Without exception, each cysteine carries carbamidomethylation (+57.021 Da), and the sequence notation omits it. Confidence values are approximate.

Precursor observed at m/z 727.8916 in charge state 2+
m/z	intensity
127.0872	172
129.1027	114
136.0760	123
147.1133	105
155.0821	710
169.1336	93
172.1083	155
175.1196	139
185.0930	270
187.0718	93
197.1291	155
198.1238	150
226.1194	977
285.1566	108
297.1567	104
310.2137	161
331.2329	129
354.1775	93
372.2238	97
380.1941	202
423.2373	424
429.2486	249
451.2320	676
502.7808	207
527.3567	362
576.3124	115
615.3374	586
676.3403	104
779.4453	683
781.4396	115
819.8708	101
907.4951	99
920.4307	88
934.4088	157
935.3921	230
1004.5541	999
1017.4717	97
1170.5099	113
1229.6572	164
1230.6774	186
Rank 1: PGAPGAPGAPGPVGPAGK [firm, 99%]
Chemical formula: C65H103N19O19 | Monoisotopic mass: 1453.7678 Da | Mass error: +0.6 ppm | Cleavages seen: 9 of 17 | Source protein: Collagen alpha-1(I) chain (COL1A1, P02452) | Protein's organism: Homo sapiens | Neutral mass: 1453.769 Da | Order not shown by the fragments: P1-G2, P4-G5, G8-A9, P10-V13, P15-G17
Peaks accounted for:
127.0872	172	a2
129.1027	114	y1-H2O
136.0760	123	none
147.1133	105	y1
155.0821	710	b2
169.1336	93	int. PV-CO
172.1083	155	none
175.1196	139	none
185.0930	270	none
187.0718	93	none
197.1291	155	int. PV
198.1238	150	a3
226.1194	977	b3
285.1566	108	none
297.1567	104	int. APGA
310.2137	161	none
331.2329	129	none
354.1775	93	none
372.2238	97	y4
380.1941	202	b5
423.2373	424	a6
429.2486	249	y5
451.2320	676	b6
502.7808	207	y12++
527.3567	362	none
576.3124	115	none
615.3374	586	y15++
676.3403	104	b9
779.4453	683	y9
781.4396	115	none
819.8708	101	none
907.4951	99	y11
920.4307	88	none
934.4088	157	none
935.3921	230	none
1004.5541	999	y12
1017.4717	97	none
1170.5099	113	none
1229.6572	164	y15
1230.6774	186	none

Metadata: Species sampled: Homo sapiens. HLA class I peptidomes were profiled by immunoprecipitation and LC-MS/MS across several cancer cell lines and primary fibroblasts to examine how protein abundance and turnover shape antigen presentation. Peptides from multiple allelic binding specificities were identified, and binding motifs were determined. Sample details: material: cells; extract: HLA class I bound peptides (immunoprecipitation); fraction: SCX fraction 1. Which fragmentation method? HCD.